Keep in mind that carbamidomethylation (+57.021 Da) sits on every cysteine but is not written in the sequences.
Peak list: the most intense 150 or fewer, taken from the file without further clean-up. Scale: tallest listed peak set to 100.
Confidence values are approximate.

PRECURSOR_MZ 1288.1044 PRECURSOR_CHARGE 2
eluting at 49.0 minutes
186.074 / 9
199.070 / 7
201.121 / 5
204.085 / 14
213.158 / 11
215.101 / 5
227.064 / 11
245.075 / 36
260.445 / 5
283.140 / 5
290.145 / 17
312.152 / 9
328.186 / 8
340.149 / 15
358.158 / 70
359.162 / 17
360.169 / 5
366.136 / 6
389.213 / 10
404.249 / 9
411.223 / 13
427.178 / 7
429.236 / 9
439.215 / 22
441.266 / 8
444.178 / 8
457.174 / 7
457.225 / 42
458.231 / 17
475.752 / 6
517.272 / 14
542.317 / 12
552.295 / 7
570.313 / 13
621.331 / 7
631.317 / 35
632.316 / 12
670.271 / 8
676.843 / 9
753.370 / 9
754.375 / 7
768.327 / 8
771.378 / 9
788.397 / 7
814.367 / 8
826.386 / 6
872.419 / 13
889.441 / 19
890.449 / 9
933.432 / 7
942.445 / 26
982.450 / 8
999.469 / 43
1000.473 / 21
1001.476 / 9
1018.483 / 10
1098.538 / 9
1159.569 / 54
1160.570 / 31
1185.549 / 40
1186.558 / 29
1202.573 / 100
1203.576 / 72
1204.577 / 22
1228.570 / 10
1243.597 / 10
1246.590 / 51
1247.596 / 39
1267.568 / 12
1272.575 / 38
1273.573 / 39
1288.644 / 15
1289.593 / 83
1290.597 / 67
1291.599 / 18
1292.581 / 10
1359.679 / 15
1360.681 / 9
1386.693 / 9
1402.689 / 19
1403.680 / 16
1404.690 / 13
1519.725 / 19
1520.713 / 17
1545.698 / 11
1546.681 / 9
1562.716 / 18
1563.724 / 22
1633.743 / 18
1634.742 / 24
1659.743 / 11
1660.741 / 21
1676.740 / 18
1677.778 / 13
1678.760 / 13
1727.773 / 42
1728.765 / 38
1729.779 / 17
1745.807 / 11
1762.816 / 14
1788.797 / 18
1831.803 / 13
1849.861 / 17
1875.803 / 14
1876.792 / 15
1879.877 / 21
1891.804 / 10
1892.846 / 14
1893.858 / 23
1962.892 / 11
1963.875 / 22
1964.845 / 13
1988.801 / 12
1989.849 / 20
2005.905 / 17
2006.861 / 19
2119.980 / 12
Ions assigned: y2 +DR at 290.145; y3 +V at 389.213; y4 +Q at 517.272; y5 +N at 631.317; y6 +R(cit) at 788.397; y7 +T at 889.441; y8 +E at 1018.483; y10 +PS at 1202.573; y12 +IS at 1402.689; y13 +C at 1562.716; y14 +N at 1676.740; y17 +NSQ at 2005.905; b2 +ED at 245.075; b3 +I at 358.158; b4 +V at 457.225; b5 +L at 570.313; b7 +NS at 771.378; y7-NH3 at 872.419; y10-NH3 at 1185.549; y11-NH3 at 1272.575; y13-NH3 at 1545.698; y14-NH3 at 1659.743; b2-H2O at 227.064; b3-H2O at 340.149; b4-H2O at 439.215; b5-H2O at 552.295; b7-H2O at 753.370; a4 at 429.236; a5 at 542.317; internal-DIV at 328.186; internal-DIVL at 441.266; b3 iso1 at 359.162; b3 iso2 at 360.169; b4 iso1 at 458.231; y5 iso1 at 632.316; b7-H2O iso1 at 754.375; y7 iso1 at 890.449; y10-NH3 iso1 at 1186.558; y10 iso1 at 1203.576; y10 iso2 at 1204.577; y11-NH3 iso1 at 1273.573; y13 iso1 at 1563.724; y14-NH3 iso1 at 1660.741
Leading candidate: EDIVLNSQNCISPSETR(cit)NQVDR
Reliability: 90%
PTMs: citrullination on R17 | Monoisotopic mass: 2574.1980 Da | Error: -1.5 ppm | From protein: Uridylate-specific endoribonuclease (ENDOU, P21128) | Taxon: Homo sapiens | Neutral mass: 2574.194 Da

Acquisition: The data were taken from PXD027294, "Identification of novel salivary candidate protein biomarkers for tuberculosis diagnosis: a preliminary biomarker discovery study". The sample was sourced from Homo sapiens. Recorded for this sample: material: saliva. Protease for the digest: trypsin. MS2 spectra: HCD, acquired on Q Exactive.